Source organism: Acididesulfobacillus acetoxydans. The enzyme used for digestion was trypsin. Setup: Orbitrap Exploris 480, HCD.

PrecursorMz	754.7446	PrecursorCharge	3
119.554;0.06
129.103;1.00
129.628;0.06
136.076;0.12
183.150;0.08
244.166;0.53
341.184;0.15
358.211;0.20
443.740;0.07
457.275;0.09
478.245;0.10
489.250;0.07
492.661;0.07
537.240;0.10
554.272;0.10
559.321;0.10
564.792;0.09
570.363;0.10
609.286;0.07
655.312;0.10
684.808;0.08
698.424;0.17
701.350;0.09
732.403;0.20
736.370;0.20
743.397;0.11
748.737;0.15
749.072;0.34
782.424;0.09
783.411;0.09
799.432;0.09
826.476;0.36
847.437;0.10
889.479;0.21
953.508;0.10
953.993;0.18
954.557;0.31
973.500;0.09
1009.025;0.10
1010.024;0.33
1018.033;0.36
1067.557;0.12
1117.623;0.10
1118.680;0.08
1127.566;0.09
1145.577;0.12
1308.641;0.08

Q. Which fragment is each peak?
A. 129.103 y1-H2O+, 136.076 Y immonium, 244.166 y2+, 341.184 y3-NH3+, 358.211 y3+, 443.740 b8++, 457.275 y4+, 478.245 b9-H2O++, 559.321 y9++, 570.363 y5+, 698.424 y6+, 732.403 y13++, 748.737 parent-H2O+++, 749.072 parent-NH3+++, 799.432 b7+, 826.476 y7+, 889.479 y16++, 953.993 y17++, 954.557 y8+, 973.500 b9+, 1009.025 y18-H2O++, 1010.024 b18++, 1018.033 y18++, 1067.557 y19++, 1117.623 y9+, 1127.566 b11-H2O+, 1145.577 b11+, 1308.641 b12+

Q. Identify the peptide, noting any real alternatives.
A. {"KVQENTVSSATYKQQIVNPK": 0.99}